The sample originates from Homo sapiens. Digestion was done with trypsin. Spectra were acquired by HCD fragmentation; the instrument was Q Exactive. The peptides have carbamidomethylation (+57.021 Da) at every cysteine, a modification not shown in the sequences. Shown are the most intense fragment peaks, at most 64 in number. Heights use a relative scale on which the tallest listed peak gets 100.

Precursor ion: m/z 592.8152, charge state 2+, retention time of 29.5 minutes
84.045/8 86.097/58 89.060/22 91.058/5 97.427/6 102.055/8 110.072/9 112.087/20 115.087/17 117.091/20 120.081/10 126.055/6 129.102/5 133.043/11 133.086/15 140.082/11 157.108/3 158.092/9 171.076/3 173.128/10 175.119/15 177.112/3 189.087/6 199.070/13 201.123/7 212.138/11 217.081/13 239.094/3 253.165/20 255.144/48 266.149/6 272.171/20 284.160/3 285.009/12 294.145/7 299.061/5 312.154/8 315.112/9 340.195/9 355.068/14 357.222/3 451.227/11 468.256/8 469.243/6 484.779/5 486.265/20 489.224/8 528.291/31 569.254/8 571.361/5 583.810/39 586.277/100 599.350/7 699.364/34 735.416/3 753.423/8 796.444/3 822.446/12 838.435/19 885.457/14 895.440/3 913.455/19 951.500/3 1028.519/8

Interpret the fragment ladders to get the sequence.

At charge 2+, a precursor m/z of 592.8152 gives a neutral mass of 1183.616 Da.

y ladder as read from the C-terminus, with water plus a proton (19.018) as the base:
y1 175.119: +156.101 = R
y2 272.171: +97.052 = P
y4 489.224: +217.053 = maybe C(+57.02) + G; order not shown
y5 586.277: +97.053 = P
y6 699.364: +113.087 = L/I
MH+ - last y ion: 485.26 = a gap of unknown composition

The b ladder begins at 1.007 (a proton) and is read from the N-terminus:
b2 217.081: +216.074 = maybe D + T, or E + S; order not shown
b4 486.265: +269.184 = maybe L/I + R; order not shown
b5 599.350: +113.085 = L/I
b7 753.423: +154.073 = maybe G + P; order not shown
b8 913.455: +160.032 = C(+57.02)
Going from the last b ion to the whole peptide (MH+ minus water): 253.16 = maybe P + R; order not shown

From b 753.423, y 489.224 and the neutral mass: 57.02 = G

Partial sequence: (216.074 Da)(269.184 Da)LPGCPR. Leu and Ile weigh the same, so both are written L.

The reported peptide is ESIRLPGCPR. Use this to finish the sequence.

216.074: ES, 216.075 by calculation
269.184: IR, 269.185 by calculation
Its calculated mass is 1183.613 Da, and the precursor gives 1183.616.

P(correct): 99%
Interpreted peaks: y5 586.28, immonium L/I 86.10, y2-NH3 255.14, precursor-H2O++ 583.81, y6 699.36, y9++ 528.29, b4 486.27, y2 272.17, immonium R-NH3 112.09, y7-NH3 838.44, b8 913.46, y1 175.12, a8 885.46, b2 217.08, b2-H2O 199.07, immonium C(cam) 133.04, internal SI-CO 173.13, y1-NH3 158.09, b6-NH3++ 340.20, internal PGC 315.11, a1 102.06, y4 489.22, immonium E-H2O 84.05, b4-H2O 468.26, b7 753.42, b3-H2O 312.15, y5-NH3 569.25, internal SI 201.12, b5 599.35, b4-NH3 469.24, a2 189.09, y8++ 484.78, b7-H2O 735.42, internal SIR 357.22, b8-H2O 895.44, y1-H2O 157.11